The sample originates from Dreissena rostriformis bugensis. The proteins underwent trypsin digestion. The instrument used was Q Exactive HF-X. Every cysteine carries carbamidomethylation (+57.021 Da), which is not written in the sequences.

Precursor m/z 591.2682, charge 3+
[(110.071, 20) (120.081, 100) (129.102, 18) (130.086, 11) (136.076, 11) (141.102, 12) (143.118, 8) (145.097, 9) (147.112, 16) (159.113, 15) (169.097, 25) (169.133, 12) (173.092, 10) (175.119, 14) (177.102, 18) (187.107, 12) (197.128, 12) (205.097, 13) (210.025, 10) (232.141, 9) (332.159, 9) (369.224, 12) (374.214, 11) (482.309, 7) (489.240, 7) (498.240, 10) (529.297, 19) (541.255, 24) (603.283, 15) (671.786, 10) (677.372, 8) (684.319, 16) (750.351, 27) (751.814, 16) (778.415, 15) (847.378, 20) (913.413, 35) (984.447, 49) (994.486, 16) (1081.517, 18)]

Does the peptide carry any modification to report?
No modifications to list.

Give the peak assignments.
{"immonium H": 110.071, "a2+": 129.102, "immonium Y": 136.076, "y1+": 175.119, "y2+": 232.141, "y4+": 498.240, "y5+": 684.319, "y12++": 751.814, "y6+": 847.378, "y7+": 984.447}

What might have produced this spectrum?
1) VGICGSDVHYWHEGR | firm

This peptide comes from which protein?
Sorbitol dehydrogenase (DPMN_051094, A0A9D4HMZ2, Dreissena polymorpha), residues 4 to 18.

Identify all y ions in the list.
y1, y2, y4, y5, y6, y7 and y12.

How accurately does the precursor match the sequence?
Calculated m/z: 591.2705; error: -3.9 ppm.